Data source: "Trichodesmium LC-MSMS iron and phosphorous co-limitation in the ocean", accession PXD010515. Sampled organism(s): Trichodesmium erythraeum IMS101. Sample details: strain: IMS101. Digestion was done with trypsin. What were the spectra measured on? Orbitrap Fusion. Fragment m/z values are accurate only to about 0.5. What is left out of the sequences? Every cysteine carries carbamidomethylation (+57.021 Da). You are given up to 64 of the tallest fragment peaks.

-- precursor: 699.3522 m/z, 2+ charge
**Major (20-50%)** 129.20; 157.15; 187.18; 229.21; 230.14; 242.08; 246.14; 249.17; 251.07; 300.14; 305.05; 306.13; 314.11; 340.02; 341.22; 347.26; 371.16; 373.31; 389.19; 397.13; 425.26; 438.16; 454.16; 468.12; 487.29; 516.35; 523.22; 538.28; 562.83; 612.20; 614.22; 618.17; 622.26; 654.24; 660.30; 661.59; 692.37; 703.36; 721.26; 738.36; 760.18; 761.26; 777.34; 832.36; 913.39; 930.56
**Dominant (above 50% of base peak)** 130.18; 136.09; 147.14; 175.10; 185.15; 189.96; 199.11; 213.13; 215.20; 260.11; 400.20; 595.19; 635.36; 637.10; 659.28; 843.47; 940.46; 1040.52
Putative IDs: {"(+42.01)-M(+15.99)DYSQTQLLLK": "firm"}
Modifications: acetylation on the N-terminus and oxidation on M1
Mass error: -0.7 ppm
Intensity explained: 18%
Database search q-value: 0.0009
Residues the ladder does not order: Q5-L8
Fragment assignments:
- 136.09: Imm-Y
- 147.14: y1+
- 189.96: b1+
- 260.11: y2+
- 305.05: b2+
- 373.31: y3+
- 468.12: b3+
- 843.47: y7+
- 930.56: y8+